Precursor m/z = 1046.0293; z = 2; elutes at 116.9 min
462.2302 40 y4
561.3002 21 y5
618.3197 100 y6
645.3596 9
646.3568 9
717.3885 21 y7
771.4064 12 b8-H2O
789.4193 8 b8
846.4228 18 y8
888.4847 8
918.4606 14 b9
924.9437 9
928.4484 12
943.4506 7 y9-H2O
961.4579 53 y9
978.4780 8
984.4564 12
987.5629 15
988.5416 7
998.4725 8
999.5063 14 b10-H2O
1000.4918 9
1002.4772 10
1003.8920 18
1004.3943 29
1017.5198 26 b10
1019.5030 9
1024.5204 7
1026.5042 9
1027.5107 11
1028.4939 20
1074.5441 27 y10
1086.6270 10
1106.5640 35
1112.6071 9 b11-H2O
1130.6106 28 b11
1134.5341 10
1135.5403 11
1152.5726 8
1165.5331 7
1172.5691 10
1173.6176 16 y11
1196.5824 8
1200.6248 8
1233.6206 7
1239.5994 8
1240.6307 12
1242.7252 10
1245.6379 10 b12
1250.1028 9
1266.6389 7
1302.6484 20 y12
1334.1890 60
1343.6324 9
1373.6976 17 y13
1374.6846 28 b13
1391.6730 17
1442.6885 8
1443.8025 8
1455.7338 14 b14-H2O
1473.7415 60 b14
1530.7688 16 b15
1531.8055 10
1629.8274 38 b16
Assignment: AGEFVTLAEVLDEVGVDATR
Confidence in the match: 0.99
Chemical formula: C91H147N23O33; Calculated monoisotopic mass: 2090.0532 Da; Precursor error: -4.4 ppm; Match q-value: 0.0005; Precursor neutral mass: 2090.044 Da; Order not shown by the fragments: A1-L7, D17-R20

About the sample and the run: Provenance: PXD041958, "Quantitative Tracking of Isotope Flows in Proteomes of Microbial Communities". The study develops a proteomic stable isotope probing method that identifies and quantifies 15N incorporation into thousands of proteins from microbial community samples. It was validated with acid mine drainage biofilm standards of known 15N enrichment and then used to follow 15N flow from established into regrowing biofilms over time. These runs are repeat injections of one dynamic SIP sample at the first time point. Sample details: organism: acid mine drainage microbial community; material: biofilm; time: time point 0; setting: laboratory bioreactor, 40 °C, aerobic. The peptides result from digestion with trypsin. The peptide ions were fragmented by CID; the mass spectrometer was LTQ Orbitrap Velos.